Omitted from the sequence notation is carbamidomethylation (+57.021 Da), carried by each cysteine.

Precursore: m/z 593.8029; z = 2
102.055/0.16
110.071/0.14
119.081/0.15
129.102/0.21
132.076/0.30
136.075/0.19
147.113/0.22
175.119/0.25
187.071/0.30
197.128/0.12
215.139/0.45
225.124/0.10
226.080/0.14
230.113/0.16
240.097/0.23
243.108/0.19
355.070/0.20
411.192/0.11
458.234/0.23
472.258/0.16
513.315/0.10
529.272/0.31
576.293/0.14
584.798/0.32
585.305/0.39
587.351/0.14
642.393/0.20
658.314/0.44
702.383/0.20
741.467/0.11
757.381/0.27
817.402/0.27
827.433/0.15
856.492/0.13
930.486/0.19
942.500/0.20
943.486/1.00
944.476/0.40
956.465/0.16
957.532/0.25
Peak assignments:
- y1, 147.113
- y6, 587.351
- y7, 702.383
- y8, 817.402
- y9, 930.486
- y1-18, 129.102
- b2-17, 240.097
- precursor-18(2+), 584.798
- precursor-18(2+) 13C, 585.305
Sequence: QQLDDGINGVK
Confidence in the match: probable
Intensity explained: 23%
Cleavages seen: 5 of 10
Observed mass: 1185.591 Da
Likely co-fragmented peptide: ELGEVEAGPER, 2+, precursor 593.29. Ions: y1 175.119, y4 458.234, y5 529.272, y6 658.314, y7 757.381

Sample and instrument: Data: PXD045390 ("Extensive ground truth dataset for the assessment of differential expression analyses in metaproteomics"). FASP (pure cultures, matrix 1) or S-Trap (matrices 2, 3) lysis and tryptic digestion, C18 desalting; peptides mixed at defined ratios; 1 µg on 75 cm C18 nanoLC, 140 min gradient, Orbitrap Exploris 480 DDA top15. Proteins were subjected to digestion with trypsin. MS2 spectra: HCD, acquired on Orbitrap Exploris 480.